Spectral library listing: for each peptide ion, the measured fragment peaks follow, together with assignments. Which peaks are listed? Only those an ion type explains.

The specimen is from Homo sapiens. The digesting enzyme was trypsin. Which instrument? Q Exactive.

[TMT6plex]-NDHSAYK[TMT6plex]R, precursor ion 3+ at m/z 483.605
110.0716[58] "imm(H)"
175.1188[39] "y1"
225.0983[7] "internal-HS"
230.1703[66] "tag ion"
253.0923[4] "internal-DH"
298.6543[24] "b3^2"
342.1691[18] "b4^2"
344.2151[11] "b1"
368.6854[4] "b5-H2O^2"
377.6860[5] "b5^2"
383.7403[4] "y4^2"
427.2586[8] "y5^2"
459.2409[100] "b2"
477.6021[4] "p-H2O^3"
515.3503[5] "y2-NH3"
521.3272[4] "internal-YK[TMT6plex]"
665.3182[8] "b4-H2O"
749.4446[13] "y4-NH3"
766.4781[4] "y4"
990.5687[64] "y6"
How sure: 0.99

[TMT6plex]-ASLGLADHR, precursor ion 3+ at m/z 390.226
110.0712[47] "imm(H)"
111.0728[3] "imm(H)+i"
112.0869[5] "imm(R-NH3)"
158.0917[9] "y1-NH3"
175.1189[50] "y1"
214.1057[3] "y3^2"
225.0980[3] "internal-DH-CO"
230.1700[40] "tag ion"
253.0927[8] "internal-DH"
273.2120[19] "a1"
294.1667[11] "y2-H2O"
301.2069[45] "b1"
312.1777[100] "y2"
324.1295[4] "internal-ADH"
360.2439[27] "a2"
370.2283[12] "b2-H2O"
388.2389[89] "b2"
409.1930[2] "y3-H2O"
410.1779[2] "y3-NH3"
427.2044[5] "y3"
473.3272[23] "a3"
480.2318[2] "y4-H2O"
483.3118[4] "b3-H2O"
498.2411[12] "y4"
501.3229[30] "b3"
530.3496[5] "a4"
558.3447[55] "b4"
611.3235[2] "y5"
643.4338[4] "a5"
668.3461[3] "y6"
671.4250[2] "b5"
How sure: 0.99

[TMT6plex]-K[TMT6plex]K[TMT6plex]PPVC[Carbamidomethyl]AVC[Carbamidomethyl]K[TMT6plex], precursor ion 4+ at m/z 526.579
133.0430[8] "imm(C(cam))"
230.1704[100] "tag ion"
294.2177[8] "b1^2"
331.1440[5] "internal-VC[Carbamidomethyl]A"
376.2761[40] "y1"
536.3063[62] "y2"
559.4335[18] "a1"
587.4274[9] "b1"
635.3733[16] "y3"
706.4113[12] "y4"
866.4413[11] "y5"
916.6918[46] "a2"
944.6860[34] "b2"
1013.7430[5] "a3"
1041.7391[19] "b3"
1159.6155[5] "y8"
1209.8660[47] "a5"
1237.8619[34] "b5"
1369.8923[40] "a6"
1397.8906[21] "b6"
How sure: 0.99

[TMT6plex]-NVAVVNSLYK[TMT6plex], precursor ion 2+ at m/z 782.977
136.0756[7] "imm(Y)"
202.0824[2] "internal-NS"
214.1184[5] "internal-VN"
230.1701[100] "tag ion"
283.1411[2] "internal-VNS-H2O"
301.1498[2] "internal-VNS"
316.2179[17] "a1"
344.2130[58] "b1"
376.2755[19] "y1"
384.2232[4] "internal-AVVN"
415.2867[25] "a2"
443.2813[38] "b2"
486.3228[4] "a3"
497.2927[3] "b3-NH3"
514.3188[52] "b3"
539.3387[15] "y2"
585.3909[5] "a4"
613.3874[30] "b4"
652.4217[6] "y3"
712.4543[9] "b5"
739.4544[5] "y4"
826.4972[8] "b6"
836.4699[2] "y5-NH3"
853.4963[5] "y5"
885.5320[2] "a7"
895.5181[3] "b7-H2O"
913.5244[3] "b7"
952.5623[4] "y6"
1051.6331[2] "y7"
How sure: 0.99